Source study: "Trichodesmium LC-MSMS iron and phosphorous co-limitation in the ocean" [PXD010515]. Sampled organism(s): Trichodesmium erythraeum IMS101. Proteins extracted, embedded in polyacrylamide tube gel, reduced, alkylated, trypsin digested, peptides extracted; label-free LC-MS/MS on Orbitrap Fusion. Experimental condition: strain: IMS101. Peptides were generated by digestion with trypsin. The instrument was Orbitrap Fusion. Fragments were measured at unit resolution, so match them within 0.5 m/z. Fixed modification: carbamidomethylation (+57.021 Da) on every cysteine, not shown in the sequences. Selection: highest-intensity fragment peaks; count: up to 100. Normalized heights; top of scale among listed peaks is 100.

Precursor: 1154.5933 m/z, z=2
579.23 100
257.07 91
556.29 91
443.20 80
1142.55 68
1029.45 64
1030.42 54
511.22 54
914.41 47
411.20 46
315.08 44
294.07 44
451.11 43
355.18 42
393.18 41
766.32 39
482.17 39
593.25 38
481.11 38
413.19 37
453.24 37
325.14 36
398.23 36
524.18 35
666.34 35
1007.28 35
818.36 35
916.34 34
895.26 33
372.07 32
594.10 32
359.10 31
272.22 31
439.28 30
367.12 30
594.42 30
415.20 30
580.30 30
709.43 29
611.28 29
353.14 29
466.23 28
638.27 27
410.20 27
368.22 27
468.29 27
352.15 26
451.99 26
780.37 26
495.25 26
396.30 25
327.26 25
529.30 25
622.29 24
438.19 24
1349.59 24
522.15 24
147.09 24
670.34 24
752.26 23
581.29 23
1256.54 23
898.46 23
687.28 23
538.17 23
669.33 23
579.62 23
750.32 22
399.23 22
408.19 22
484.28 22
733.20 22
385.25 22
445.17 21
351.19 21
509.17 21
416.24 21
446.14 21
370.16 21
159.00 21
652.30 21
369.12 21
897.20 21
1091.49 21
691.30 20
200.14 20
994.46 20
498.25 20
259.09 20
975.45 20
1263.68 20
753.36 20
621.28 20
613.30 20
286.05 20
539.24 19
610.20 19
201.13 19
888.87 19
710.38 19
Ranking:
1. AGQWLLQQQILDYGDWVFK (very strong)
Molecular formula: C110H158N26O29
Mass error: +1.4 ppm
Intensity explained: 26%
Bonds covered: 11 of 18
Protein: Squalene-hopene cyclase (Tery_0727, Q118B5)
Position in protein: 334-352
Stretches of unproven order: A1-Q3, Q7-I10, Y13-D15
Fragment assignments:
  579.23 y4
  257.07 b3
  556.29 b5
  443.20 b4
  1142.55 y9
  1029.45 y8
  914.41 y7
  294.07 y2
  393.18 y3
  415.20 a4
  780.37 b7-NH3
  147.09 y1
  538.17 b5-H2O
  669.33 b6
  159.00 imm W
  652.30 b6-NH3